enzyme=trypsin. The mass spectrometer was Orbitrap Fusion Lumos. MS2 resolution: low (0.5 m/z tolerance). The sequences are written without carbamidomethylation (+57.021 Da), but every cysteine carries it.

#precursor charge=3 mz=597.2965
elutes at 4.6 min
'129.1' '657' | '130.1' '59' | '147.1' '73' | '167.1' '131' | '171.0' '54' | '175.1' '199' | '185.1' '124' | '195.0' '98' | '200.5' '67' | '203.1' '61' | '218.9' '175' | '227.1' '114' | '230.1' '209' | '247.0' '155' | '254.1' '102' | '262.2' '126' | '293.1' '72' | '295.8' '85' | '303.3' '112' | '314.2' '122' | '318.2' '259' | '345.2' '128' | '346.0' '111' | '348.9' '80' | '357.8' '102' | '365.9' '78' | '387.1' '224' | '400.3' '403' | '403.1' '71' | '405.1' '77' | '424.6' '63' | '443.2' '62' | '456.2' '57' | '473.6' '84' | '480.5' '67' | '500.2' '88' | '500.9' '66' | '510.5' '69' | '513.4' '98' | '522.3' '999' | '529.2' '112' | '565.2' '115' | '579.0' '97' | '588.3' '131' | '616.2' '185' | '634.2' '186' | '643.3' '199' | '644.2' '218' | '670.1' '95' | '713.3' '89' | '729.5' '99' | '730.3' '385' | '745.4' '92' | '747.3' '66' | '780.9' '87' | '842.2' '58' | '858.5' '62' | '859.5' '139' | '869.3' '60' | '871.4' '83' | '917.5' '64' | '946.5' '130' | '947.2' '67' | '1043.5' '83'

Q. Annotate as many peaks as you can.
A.
mz,ion
175.1,y1
200.5,y3^2
230.1,b2
303.3,y2
345.2,b3
365.9,y6^2
400.3,y3
473.6,y8^2
513.4,y9-18^2
522.3,y9^2
529.2,y4 or b5-18
579.0,y10^2
616.2,b6-18
634.2,b6
643.3,y5
713.3,y6-17
730.3,y6
747.3,b7
780.9,y14^2
859.5,y7
946.5,y8
1043.5,y9

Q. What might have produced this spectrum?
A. {"TKDMASLPSESNEPKR": 0.99}

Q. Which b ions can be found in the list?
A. b2, b3, b6 and b7.

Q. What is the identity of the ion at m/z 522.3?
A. The peak at m/z 522.3 is assigned to y9^2, which represents the last 9 residues (PSESNEPKR), charge 2+.

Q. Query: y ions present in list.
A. y1, y2, y3, y5, y6, y7, y8, y9, y10 and y14.